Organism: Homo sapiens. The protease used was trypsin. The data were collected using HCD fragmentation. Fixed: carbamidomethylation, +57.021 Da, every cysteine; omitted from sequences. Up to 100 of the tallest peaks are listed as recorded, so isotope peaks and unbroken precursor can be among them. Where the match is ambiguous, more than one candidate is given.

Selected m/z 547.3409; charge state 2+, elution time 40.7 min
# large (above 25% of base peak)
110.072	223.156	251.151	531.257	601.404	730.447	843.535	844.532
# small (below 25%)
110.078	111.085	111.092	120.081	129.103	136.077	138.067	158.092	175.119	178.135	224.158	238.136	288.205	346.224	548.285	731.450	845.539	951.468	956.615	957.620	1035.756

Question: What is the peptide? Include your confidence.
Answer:
1) HILEITVLR	confident, 99%

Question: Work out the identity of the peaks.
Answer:
a2: 223.16
y7: 843.54
y7 iso1: 844.53
Imm-H: 110.07
b2: 251.15
y6: 730.45
y5: 601.40
y8: 956.62
b3-H2O: 346.22
y8 iso1: 957.62
y1: 175.12
y7 iso2: 845.54
y6 iso1: 731.45
a2 iso1: 224.16
y2: 288.21
y1-NH3: 158.09
b4-H2O²⁺: 238.14

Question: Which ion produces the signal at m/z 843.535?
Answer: Identity of m/z 843.535: y7 - the last 7 residues (LEITVLR), charge 1+.

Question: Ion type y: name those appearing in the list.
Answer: y1, y2, y5, y6, y7 and y8.

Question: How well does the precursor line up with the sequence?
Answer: A theoretical m/z of 547.3400 puts the error at +1.6 ppm.